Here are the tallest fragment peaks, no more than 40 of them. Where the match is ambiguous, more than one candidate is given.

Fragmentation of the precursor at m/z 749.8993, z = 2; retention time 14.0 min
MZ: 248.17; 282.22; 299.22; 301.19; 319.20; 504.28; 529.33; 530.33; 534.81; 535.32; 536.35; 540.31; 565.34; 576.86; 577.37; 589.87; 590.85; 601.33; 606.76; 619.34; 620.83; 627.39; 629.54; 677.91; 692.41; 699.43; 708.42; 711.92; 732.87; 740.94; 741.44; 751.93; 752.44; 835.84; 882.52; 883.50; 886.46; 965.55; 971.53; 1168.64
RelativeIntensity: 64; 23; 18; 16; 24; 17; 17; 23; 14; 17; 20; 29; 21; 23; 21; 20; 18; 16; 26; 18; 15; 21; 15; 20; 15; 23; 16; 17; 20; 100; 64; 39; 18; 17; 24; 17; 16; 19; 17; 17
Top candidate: ALGGAPKPDYPIATQ
P(correct): 0.98
Alternative assignments: none close
Precursor mass error: +0.9 ppm | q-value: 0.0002 | Source protein: Protoplast secreted protein 2 (PST2, Q12335) | Species: Saccharomyces cerevisiae | Measured neutral mass: 1497.784 Da | Cleavage: one end was not made by the enzyme | Residues whose order the peaks leave open: A1-G3, P6-Y10, P11-I12, T14-Q15
Ion assignments: y2 +TQ (248.17) | y3 +A (319.20) | y5 +PI (529.33) | y10^2 (565.34) | y12^2 +GA (629.54) | b4 (299.22) | y3-H2O (301.19) | y8-H2O (886.46) | b7-H2O (577.37) | y6 or b8 (692.41) | precursor-H2O^2 (740.94)

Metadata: Organism of origin: Saccharomyces cerevisiae. Sample conditions: strain: BY4741; material: isolated vacuoles; genotype: wild type; time: stationary phase. Digestion of the proteins employed trypsin. Expect fragment mass errors of up to 0.5 m/z.